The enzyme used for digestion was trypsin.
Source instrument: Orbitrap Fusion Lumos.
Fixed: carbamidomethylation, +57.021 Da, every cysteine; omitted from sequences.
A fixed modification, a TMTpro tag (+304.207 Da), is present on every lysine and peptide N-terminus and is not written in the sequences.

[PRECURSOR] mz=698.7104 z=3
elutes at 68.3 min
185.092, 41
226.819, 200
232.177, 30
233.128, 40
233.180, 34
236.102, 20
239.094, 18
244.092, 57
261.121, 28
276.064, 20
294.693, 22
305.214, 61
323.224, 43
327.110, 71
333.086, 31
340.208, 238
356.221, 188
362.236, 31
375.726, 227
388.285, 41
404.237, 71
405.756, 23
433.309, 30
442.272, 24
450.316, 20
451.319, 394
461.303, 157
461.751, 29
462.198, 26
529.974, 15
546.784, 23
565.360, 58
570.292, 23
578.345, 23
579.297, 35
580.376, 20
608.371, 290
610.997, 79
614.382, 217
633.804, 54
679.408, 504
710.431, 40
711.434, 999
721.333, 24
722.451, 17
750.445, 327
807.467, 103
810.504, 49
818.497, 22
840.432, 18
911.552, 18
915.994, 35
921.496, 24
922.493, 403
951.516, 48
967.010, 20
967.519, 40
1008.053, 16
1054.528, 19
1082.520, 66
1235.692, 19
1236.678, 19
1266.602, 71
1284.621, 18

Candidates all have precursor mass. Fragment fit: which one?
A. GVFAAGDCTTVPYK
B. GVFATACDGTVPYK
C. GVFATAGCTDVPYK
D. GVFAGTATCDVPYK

A, GVFAAGDCTTVPYK.

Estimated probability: 99%
Peaks accounted for: [(451.319, "y(1)"), (614.382, "y(2)"), (711.434, "y(3)"), (356.221, "y(3)++"), (810.504, "y(4)"), (405.756, "y(4)++"), (911.552, "y(5)"), (362.236, "b(1)"), (461.303, "b(2)"), (608.371, "b(3)"), (679.408, "b(4)"), (750.445, "b(5)"), (807.467, "b(6)"), (922.493, "b(7)"), (1082.520, "b(8)"), (1284.621, "b(10)"), (1266.602, "b(10)-H2O"), (433.309, "a(2)"), (580.376, "a(3)"), (722.451, "a(5)"), (1054.528, "a(8)"), (233.128, "internal PY-CO"), (244.092, "internal AGD"), (261.121, "internal PY"), (276.064, "internal DC"), (333.086, "internal GDC"), (462.198, "internal CTTV"), (305.214, "cleaved tag")]